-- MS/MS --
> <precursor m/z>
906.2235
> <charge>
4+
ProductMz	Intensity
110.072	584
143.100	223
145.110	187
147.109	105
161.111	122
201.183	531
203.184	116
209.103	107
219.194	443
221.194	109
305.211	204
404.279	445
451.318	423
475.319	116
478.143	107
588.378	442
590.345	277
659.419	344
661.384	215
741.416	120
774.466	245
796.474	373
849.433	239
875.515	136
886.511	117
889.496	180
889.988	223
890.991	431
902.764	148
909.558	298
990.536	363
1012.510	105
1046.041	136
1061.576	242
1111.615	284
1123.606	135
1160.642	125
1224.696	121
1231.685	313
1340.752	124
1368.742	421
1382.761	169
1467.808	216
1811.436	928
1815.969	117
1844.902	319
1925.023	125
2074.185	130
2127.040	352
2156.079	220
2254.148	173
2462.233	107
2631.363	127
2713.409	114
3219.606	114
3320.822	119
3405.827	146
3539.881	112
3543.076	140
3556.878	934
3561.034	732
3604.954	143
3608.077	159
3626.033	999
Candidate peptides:
1) [iTRAQ8plex]-VADALTN[Deamidated]AVAHVDDM[Oxidation]PNALSALSDLHAHK[iTRAQ8plex] [99%]
Mods: an iTRAQ 8-plex tag on the N-terminus, deamidation on N7, oxidation on M15 and an iTRAQ 8-plex tag on K29 | Mass error: -1.9 ppm | Bonds covered: 23 of 28 | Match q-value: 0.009 | Source protein: Hemoglobin subunit alpha (HBA1, P69905) | Species: Homo sapiens | Measured neutral mass: 3620.865 Da
Peak assignments: imm. H at 110.07, internal AH at 209.10, tag ion at 305.21, b1+ at 404.28, y1+ at 451.32, b2+ at 475.32, y2+ at 588.38, b3+ at 590.35, y3+ at 659.42, b4+ at 661.38, b5+ at 774.47, y4+ at 796.47, b14++ at 849.43, b6+ at 875.52, y14++ at 889.50, y5+ at 909.56, b7+ at 990.54, b8+ at 1061.58, y7+ at 1111.62, b9+ at 1160.64, y8+ at 1224.70, b10+ at 1231.69, a11+ at 1340.75, b11+ at 1368.74, y10+ at 1382.76, b12+ at 1467.81, p++ at 1811.44, b15+ at 1844.90, y15+ at 1925.02, b18+ at 2127.04, y18+ at 2254.15, y20+ at 2462.23

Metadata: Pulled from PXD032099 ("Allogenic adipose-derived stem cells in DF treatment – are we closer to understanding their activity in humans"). The material is from Homo sapiens. Conditions of this sample: material: wound scraping; clinical group: neuropathic diabetic foot ulcer. The sample was digested using trypsin. Instrument of acquisition: Q Exactive. Charge deconvolution was applied to those fragments whose charge was readable.